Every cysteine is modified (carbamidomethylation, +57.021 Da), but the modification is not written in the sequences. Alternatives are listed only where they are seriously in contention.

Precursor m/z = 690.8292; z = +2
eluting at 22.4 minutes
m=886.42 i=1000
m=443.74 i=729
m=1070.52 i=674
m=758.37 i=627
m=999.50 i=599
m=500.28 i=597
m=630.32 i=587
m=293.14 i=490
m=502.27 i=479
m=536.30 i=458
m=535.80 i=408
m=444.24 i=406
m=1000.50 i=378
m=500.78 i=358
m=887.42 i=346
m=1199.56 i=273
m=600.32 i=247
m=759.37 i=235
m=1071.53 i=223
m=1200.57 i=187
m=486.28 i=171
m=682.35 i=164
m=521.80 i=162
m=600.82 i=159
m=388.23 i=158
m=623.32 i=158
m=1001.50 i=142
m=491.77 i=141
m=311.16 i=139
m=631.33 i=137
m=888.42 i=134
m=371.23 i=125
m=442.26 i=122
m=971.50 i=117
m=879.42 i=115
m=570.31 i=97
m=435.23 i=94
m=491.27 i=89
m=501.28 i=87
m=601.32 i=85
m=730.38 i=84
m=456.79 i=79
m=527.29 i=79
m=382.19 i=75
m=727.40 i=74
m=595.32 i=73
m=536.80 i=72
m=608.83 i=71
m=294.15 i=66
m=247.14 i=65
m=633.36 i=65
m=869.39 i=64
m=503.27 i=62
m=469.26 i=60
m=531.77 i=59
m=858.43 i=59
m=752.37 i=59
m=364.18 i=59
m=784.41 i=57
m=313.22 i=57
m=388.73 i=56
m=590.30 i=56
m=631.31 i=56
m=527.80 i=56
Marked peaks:
y2 311.16
y3 382.19
y5 623.32
y7 879.42
b3 371.23
b4 502.27
b5 630.32
b6 758.37
b7 886.42
b7++ 443.74
b8 999.50
b8++ 500.28
b9 1070.52
b9++ 535.80
b10 1199.56
b10++ 600.32
y2-H2O 293.14
y3-H2O 364.18
b7-NH3 869.39
a6 730.38
a7 858.43
a8 971.50
b4 13C 503.27
b5 13C 631.31
b6 13C 759.37
b7 13C 887.42
b8 13C 1000.50
b9 13C 1071.53
b10 13C 1200.57
Peptide: RDVMQQQLAEY
ID confidence: 99%
PTMs: none
Chemical formula: C58H93N17O20S
Calculated monoisotopic mass: 1379.6503 Da
Bond coverage: 8 of 10
Protein: Lamin-B2 (LMNB2, Q03252)
Protein's organism: Homo sapiens
Residues the ladder does not order: R1-V3

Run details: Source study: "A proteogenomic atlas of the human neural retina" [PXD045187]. Organism: Homo sapiens. Recorded for this sample: material: neural retina; clinical group: healthy (no visual impairment). Proteolysis was carried out with chymotrypsin. The spectra were recorded on timsTOF Pro 2. Fragments were measured at unit resolution, so match them within 0.5 m/z.